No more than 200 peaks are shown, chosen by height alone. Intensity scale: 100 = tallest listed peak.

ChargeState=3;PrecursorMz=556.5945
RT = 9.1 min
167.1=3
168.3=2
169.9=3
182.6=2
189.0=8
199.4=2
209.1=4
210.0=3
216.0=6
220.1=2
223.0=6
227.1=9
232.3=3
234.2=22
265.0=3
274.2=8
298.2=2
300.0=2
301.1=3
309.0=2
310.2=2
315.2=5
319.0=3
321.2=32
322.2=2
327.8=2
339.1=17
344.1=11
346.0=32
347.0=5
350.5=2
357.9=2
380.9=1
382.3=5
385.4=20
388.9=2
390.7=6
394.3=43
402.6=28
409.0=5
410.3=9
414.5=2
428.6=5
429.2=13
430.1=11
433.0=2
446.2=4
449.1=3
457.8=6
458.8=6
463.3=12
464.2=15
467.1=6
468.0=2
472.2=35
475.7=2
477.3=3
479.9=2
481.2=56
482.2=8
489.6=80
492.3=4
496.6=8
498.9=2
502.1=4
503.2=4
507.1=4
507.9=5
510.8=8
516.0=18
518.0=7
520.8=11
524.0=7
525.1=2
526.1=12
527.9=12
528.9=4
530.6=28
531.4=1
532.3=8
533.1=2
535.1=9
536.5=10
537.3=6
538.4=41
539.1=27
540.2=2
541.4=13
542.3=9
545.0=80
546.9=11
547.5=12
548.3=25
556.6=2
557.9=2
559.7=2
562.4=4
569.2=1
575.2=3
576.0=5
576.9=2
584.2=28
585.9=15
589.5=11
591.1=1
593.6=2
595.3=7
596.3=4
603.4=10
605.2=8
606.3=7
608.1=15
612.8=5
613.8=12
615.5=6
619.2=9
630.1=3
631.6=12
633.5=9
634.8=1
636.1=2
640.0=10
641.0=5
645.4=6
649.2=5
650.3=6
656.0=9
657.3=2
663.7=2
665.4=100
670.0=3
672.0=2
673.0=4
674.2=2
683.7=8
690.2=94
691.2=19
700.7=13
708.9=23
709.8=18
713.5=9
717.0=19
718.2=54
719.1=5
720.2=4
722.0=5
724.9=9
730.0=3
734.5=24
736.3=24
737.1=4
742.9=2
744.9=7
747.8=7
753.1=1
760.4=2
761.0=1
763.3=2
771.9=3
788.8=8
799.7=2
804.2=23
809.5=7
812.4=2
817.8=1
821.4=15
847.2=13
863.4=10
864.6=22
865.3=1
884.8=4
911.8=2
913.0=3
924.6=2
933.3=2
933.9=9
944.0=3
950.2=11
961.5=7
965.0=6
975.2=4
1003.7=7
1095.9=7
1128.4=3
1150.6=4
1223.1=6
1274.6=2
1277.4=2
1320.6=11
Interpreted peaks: b5 or y11^2+ = 665.4, y6 = 690.2, b8^2+ or y12^3+ = 489.6, b12^2+ or b6-18 = 718.2, b9^2+ = 538.4, y6^2+ = 346.0, y10^2+ = 584.2, y7^2+ or b10^3+ = 402.6, b6 = 736.3, b12-18^2+ = 708.9, y7 = 804.2, b7 = 864.6, y2 = 234.2, y6 isotope = 691.2, b3 = 339.1, y4 = 464.2, y13^3+ = 527.9, y9 = 1003.7
Candidate peptides:
* SNHYYAKNPETESK [almost certain, 99%]
PTMs: none
Precursor error: +1.8 ppm
Taxon: Trichococcus patagoniensis
Observed mass: 1666.762 Da
Order not shown by the fragments: N2-H3, T11-E12, S13-K14

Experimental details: The sample derives from Trichococcus patagoniensis. Sample conditions: strain: DSM 18806T; material: cells; treatment: growth at 30 °C; extract: French press lysate, in-gel tryptic digest; fraction: gel slice d. Digestion enzyme: trypsin. Instrument: LTQ Orbitrap (fragmentation by CID). Expect fragment mass errors of up to 0.5 m/z.